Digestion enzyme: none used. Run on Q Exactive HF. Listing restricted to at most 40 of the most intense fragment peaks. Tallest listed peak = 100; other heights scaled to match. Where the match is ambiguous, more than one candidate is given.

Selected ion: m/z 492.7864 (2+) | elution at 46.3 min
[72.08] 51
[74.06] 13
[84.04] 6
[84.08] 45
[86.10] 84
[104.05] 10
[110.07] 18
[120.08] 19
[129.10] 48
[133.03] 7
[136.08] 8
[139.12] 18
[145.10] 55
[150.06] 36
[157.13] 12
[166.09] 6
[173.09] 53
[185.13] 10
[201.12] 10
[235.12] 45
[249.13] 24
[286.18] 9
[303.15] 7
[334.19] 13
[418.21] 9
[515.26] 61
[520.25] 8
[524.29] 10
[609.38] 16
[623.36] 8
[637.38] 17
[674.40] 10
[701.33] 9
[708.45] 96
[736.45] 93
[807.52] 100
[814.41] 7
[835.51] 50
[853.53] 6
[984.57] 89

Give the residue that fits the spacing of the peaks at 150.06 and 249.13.
The residue mass of valine (V) is 99.07, which matches the gap of 99.07.

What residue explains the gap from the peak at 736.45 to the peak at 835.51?
They sit 99.06 apart, and that matches valine (V) (residue mass 99.07).

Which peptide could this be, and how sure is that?
* [Gln->pyro-Glu]-QAKGRIVVM (99%)

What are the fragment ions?
imm V (72.08); a1+ (84.04); imm K-NH3 (84.08); imm L/I (86.10); imm M (104.05); y1+ (150.06); y2+ (249.13); b5+ (524.29); a6+ (609.38); b6+ (637.38); y6+ (674.40); a7+ (708.45); b7+ (736.45); a8+ (807.52); b8+ (835.51); prec+ (984.57)